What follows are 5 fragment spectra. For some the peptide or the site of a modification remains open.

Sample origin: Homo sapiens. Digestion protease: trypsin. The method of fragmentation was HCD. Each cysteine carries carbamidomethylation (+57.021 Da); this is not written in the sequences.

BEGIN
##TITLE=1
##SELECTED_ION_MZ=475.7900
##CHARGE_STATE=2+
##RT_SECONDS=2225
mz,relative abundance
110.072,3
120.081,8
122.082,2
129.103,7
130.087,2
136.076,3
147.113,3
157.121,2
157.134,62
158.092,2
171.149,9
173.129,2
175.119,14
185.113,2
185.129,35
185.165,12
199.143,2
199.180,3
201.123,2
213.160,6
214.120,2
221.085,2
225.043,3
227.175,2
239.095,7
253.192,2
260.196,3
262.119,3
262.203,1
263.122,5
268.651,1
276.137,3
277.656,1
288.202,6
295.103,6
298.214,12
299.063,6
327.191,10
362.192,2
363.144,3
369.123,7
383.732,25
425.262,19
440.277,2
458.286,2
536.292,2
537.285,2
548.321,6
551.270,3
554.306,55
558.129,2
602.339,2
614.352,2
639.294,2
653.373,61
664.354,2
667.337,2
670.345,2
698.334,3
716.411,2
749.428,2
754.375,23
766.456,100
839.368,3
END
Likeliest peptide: AILVQ[Deamidated]HLR 90%
Precursor mass error: -5.7 ppm | Explained intensity: 74% | Source protein: Zinc finger protein 501 (ZNF501, Q96CX3) | Location: 91-98 | Taxon: Homo sapiens | Measured neutral mass: 949.565 Da
Fragment matches: 110.072 immonium H, 157.134 a2, 158.092 y1-NH3, 175.119 y1, 185.129 b2, 185.165 LV-CO internal, 199.180 IL-CO internal, 213.160 LV internal, 227.175 IL internal, 277.656 y4++, 288.202 y2, 298.214 b3, 327.191 y5++, 383.732 y6++, 425.262 y3, 440.277 y7++, 536.292 y4-H2O, 537.285 y4-NH3, 554.306 y4, 653.373 y5, 749.428 y6-NH3, 766.456 y6

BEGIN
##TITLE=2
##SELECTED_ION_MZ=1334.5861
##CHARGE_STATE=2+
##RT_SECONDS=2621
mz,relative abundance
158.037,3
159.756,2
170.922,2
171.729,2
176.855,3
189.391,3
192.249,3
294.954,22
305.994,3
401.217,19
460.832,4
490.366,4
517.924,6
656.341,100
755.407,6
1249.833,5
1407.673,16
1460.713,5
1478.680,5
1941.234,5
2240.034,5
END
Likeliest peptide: YADIESSNYM[Oxidation]APYDNYVPSAPER 60%
Measured neutral mass: 2667.158 Da
Fragment matches: 401.217 y3, 656.341 y6, 755.407 y7, 1407.673 y12, 1478.680 y13

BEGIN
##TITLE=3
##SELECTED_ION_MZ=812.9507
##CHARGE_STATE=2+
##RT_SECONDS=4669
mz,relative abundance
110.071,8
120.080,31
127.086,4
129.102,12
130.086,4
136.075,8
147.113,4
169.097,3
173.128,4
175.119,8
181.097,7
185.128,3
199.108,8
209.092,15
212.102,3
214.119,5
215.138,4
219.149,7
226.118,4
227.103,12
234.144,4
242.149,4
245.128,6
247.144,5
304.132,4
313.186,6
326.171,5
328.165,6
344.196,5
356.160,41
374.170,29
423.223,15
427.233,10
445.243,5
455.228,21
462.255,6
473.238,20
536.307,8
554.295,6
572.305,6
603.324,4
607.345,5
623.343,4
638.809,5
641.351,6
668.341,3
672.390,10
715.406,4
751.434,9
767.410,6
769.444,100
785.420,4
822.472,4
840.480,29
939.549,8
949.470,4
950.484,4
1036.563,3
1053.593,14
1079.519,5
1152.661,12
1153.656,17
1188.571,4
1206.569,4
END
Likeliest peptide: [Acetyl]-SPFVVNVAPPLDLSK 99%
Precursor mass error: -0.2 ppm | Explained intensity: 81% | Source protein: Filamin-C (FLNC, Q14315) | Location: 954-968 | Taxon: Homo sapiens | Measured neutral mass: 1623.887 Da
Fragment matches: 120.080 immonium F, 129.102 y1-H2O, 130.086 y1-NH3, 147.113 y1, 169.097 AP internal, 199.108 a2, 209.092 b2-H2O, 214.119 VN internal, 219.149 FV-CO internal, 227.103 b2, 234.144 y2, 245.128 PF internal, 247.144 FV internal, 313.186 VVN internal, 326.171 PLD internal, 344.196 PFV internal, 356.160 b3-H2O, 374.170 b3, 423.223 PPLD internal, 445.243 a4, 455.228 b4-H2O, 462.255 y4, 473.238 b4, 536.307 PPLDL internal, 554.295 b5-H2O, 572.305 b5, 623.343 PPLDLS internal, 668.341 b6-H2O, 672.390 y6, 751.434 y7-H2O, 767.410 b7-H2O, 769.444 y7, 785.420 b7, 822.472 y8-H2O, 840.480 y8, 939.549 y9, 1036.563 y10-NH3, 1053.593 y10, 1152.661 y11, 1153.656 y11 iso1

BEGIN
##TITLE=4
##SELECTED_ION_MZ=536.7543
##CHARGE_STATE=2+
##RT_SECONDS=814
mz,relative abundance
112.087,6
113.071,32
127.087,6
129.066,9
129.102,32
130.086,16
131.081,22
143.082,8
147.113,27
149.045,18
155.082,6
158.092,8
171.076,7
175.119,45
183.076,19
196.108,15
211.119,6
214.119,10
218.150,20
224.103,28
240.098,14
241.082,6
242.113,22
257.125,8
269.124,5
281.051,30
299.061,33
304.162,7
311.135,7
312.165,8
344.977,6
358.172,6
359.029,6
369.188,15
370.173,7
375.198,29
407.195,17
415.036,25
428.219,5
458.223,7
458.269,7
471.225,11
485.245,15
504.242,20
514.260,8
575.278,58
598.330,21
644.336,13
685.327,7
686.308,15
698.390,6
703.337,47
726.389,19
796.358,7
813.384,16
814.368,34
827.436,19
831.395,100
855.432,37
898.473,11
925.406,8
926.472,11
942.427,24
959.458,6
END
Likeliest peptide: [Acetyl]-AQQQAEAER 99%
Precursor mass error: -0.4 ppm | Explained intensity: 47% | Source protein: Plectin (PLEC, Q15149) | Location: 1751-1759 | Taxon: Homo sapiens | Measured neutral mass: 1071.494 Da
Fragment matches: 112.087 immonium R-NH3, 158.092 y1-NH3, 175.119 y1, 214.119 a2, 224.103 b2-H2O, 242.113 b2, 257.125 QQ internal, 304.162 y2, 358.172 y3-NH3, 370.173 b3, 375.198 y3, 407.195 y7-H2O++, 471.225 y8-H2O++, 504.242 y4, 575.278 y5, 685.327 y6-H2O, 686.308 y6-NH3, 703.337 y6, 813.384 y7-H2O, 814.368 y7-NH3, 831.395 y7, 942.427 y8-NH3, 959.458 y8

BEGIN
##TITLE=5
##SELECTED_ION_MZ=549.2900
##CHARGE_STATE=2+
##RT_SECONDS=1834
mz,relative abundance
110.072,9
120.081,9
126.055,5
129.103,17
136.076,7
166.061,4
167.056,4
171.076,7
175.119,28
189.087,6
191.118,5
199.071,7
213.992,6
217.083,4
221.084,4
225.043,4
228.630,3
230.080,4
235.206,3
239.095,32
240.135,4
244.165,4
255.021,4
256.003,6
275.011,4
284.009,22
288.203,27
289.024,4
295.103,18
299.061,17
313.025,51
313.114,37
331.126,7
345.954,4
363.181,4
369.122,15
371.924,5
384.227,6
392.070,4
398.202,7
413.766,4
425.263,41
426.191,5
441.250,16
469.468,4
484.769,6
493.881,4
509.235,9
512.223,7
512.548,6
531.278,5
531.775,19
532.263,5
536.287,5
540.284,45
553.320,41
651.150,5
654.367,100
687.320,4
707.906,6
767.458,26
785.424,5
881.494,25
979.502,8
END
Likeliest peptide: Q[Deamidated]SNLTQHLR 99%
Precursor mass error: +2.7 ppm | Explained intensity: 53% | Source protein: Zinc finger protein 501 (ZNF501, Q96CX3) | Location: 62-70 | Taxon: Homo sapiens | Measured neutral mass: 1096.565 Da
Fragment matches: 110.072 immonium H, 175.119 y1, 189.087 a2, 199.071 b2-H2O, 217.083 b2, 288.203 y2, 313.114 b3-H2O, 331.126 b3, 384.227 y6++, 425.263 y3, 441.250 y7++, 484.769 y8++, 536.287 y4-NH3, 540.284 precursor-H2O++, 553.320 y4, 654.367 y5, 767.458 y6, 881.494 y7